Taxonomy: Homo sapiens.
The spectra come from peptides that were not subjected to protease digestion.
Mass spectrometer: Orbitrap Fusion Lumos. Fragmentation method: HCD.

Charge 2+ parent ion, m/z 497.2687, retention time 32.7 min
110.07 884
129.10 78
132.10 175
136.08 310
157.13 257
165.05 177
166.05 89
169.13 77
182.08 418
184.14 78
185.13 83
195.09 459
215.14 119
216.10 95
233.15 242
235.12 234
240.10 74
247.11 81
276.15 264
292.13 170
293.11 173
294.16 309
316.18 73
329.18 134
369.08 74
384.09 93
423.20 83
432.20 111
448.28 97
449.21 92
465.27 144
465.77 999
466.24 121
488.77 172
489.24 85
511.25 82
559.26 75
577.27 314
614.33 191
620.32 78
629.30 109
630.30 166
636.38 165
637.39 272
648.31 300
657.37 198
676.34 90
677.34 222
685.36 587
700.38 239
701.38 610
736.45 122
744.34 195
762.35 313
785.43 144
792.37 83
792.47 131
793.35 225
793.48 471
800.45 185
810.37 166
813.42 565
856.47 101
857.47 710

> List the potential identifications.
HGVPRPLAM[+15.9949]
Match confidence: fairly confident
Close rivals: nothing close

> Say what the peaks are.
110.07 imm H | 166.05 y1 | 195.09 b2 | 276.15 b3-H2O | 294.16 b3 | 465.27 p-CH4SO++ | 636.38 y6-CH4SO | 700.38 y6 | 792.47 y8-CH4SO | 856.47 y8
Likely co-fragmented peptide: HPVDQANTL (2+), giving 132.10 y1 | 233.15 y2 | 235.12 b2 | 449.21 b4 | 577.27 b5 | 648.31 b6 | 762.35 b7